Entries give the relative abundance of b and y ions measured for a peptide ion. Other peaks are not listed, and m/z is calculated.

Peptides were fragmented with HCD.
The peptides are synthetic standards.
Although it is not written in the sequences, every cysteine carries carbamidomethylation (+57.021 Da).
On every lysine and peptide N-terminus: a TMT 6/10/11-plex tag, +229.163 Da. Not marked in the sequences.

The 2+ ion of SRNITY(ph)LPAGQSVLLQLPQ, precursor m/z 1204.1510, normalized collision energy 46
picco 244.129 int. 100 <y2>
picco 147.076 int. 43 <y1>
picco 663.344 int. 26 <b9(2+)>
picco 1157.592 int. 17 <b7>
picco 691.855 int. 14 <b10(2+)>
picco 755.884 int. 14 <b11(2+)>
picco 473.303 int. 13 <b2>
picco 1044.508 int. 13 <b6>
picco 587.346 int. 12 <b3>
picco 801.478 int. 11 <b5>
picco 799.401 int. 5 <b12(2+)>
picco 317.202 int. 4 <b1>
picco 357.213 int. 4 <y3>
picco 1382.703 int. 3 <b10>
picco 1325.682 int. 2 <b9>

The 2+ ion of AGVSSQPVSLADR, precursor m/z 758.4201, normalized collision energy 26
picco 175.119 int. 100 <y1>
picco 759.420 int. 59 <b6>
picco 1341.721 int. 46 <b12>
picco 457.297 int. 34 <b3>
picco 301.207 int. 27 <b1>
picco 1059.543 int. 25 <y10>
picco 1215.633 int. 19 <y12>
picco 955.541 int. 14 <b8>
picco 358.229 int. 11 <b2>
picco 561.299 int. 9 <y5>
picco 631.361 int. 9 <b5>
picco 972.511 int. 8 <y9>
picco 1042.573 int. 7 <b9>
picco 361.183 int. 6 <y3>
picco 885.479 int. 6 <y8>
picco 1155.657 int. 6 <b10>
picco 290.146 int. 4 <y2>
picco 474.267 int. 4 <y4>
picco 1158.611 int. 4 <y11>
picco 1226.694 int. 3 <b11>
picco 660.367 int. 2 <y6>
picco 856.473 int. 1 <b7>

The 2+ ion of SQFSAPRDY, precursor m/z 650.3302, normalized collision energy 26
picco 559.793 int. 100 <b8(2+)>
picco 750.398 int. 92 <b5>
picco 502.280 int. 33 <b7(2+)>
picco 679.361 int. 30 <b4>
picco 550.262 int. 19 <y4>
picco 983.458 int. 19 <y8>
picco 317.202 int. 17 <b1>
picco 445.261 int. 17 <b2>
picco 855.400 int. 17 <y7>
picco 621.299 int. 16 <y5>
picco 708.331 int. 16 <y6>
picco 592.329 int. 15 <b3>
picco 297.108 int. 6 <y2>
picco 182.081 int. 3 <y1>

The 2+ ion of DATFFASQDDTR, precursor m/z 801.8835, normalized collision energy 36
picco 276.167 int. 100 <y2>
picco 345.197 int. 23 <b1>
picco 175.119 int. 18 <y1>
picco 517.282 int. 15 <b3>
picco 391.194 int. 14 <y3>
picco 664.350 int. 13 <b4>
picco 416.234 int. 11 <b2>
picco 811.419 int. 10 <b5>
picco 882.456 int. 6 <b6>
picco 792.348 int. 3 <y7>
picco 721.311 int. 2 <y6>
picco 939.417 int. 2 <y8>
picco 969.488 int. 2 <b7>
picco 1212.573 int. 2 <b9>
picco 506.221 int. 1 <y4>
picco 634.279 int. 1 <y5>
picco 1086.485 int. 1 <y9>
picco 1258.570 int. 1 <y11>
picco 1327.600 int. 1 <b10>

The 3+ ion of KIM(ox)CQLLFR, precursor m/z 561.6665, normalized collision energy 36
picco 175.119 int. 100 <y1>
picco 624.864 int. 68 <b6(2+)>
picco 568.322 int. 51 <b5(2+)>
picco 294.218 int. 47 <b1(2+)>
picco 681.406 int. 38 <b7(2+)>
picco 350.760 int. 36 <b2(2+)>
picco 836.445 int. 32 <y6>
picco 676.414 int. 26 <y5>
picco 424.277 int. 17 <b3(2+)>
picco 548.355 int. 17 <y4>
picco 322.187 int. 13 <y2>
picco 435.271 int. 11 <y3>
picco 587.428 int. 11 <b1>
picco 754.940 int. 11 <b8(2+)>
picco 504.293 int. 6 <b4(2+)>
picco 983.480 int. 4 <y7>

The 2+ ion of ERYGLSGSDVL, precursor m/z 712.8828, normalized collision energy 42
picco 597.801 int. 100 <b9(2+)>
picco 1194.595 int. 16 <b9>
picco 540.288 int. 7 <b8(2+)>
picco 132.102 int. 5 <y1>
picco 231.170 int. 5 <y2>
picco 359.213 int. 5 <b1>
picco 496.772 int. 4 <b7(2+)>
picco 468.261 int. 3 <b6(2+)>
picco 515.314 int. 3 <b2>
picco 424.745 int. 2 <b5(2+)>
picco 647.335 int. 2 <b10(2+)>
picco 848.483 int. 2 <b5>
picco 935.515 int. 2 <b6>
picco 1066.553 int. 2 <y10>
picco 1079.568 int. 2 <b8>
picco 690.367 int. 1 <y7>
picco 735.399 int. 1 <b4>
picco 992.536 int. 1 <b7>

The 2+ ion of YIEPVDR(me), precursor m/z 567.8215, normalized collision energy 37
picco 189.135 int. 100 <y1>
picco 635.360 int. 27 <b3>
picco 500.283 int. 24 <y4>
picco 393.234 int. 23 <b1>
picco 506.318 int. 13 <b2>
picco 946.508 int. 11 <b6>
picco 742.409 int. 7 <y6>
picco 629.325 int. 4 <y5>
picco 831.481 int. 4 <b5>
picco 304.162 int. 2 <y2>
picco 732.413 int. 2 <b4>

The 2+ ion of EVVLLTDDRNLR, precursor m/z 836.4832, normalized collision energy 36
picco 557.350 int. 100 <b3>
picco 670.434 int. 85 <b4>
picco 359.213 int. 84 <b1>
picco 558.347 int. 83 <y4>
picco 458.281 int. 82 <b2>
picco 999.592 int. 59 <b7>
picco 783.518 int. 51 <b5>
picco 1114.619 int. 43 <b8>
picco 673.374 int. 41 <y5>
picco 749.427 int. 38 <b11(2+)>
picco 402.246 int. 32 <y3>
picco 175.119 int. 28 <y1>
picco 1497.847 int. 23 <b11>
picco 1115.617 int. 22 <y9>
picco 657.380 int. 17 <y11(2+)>
picco 884.565 int. 14 <b6>
picco 288.203 int. 8 <y2>
picco 692.885 int. 8 <b10(2+)>
picco 1313.754 int. 8 <y11>
picco 635.864 int. 7 <b9(2+)>
picco 1214.685 int. 7 <y10>
picco 1002.533 int. 6 <y8>
picco 1270.720 int. 6 <b9>
picco 889.449 int. 5 <y7>
picco 1384.763 int. 3 <b10>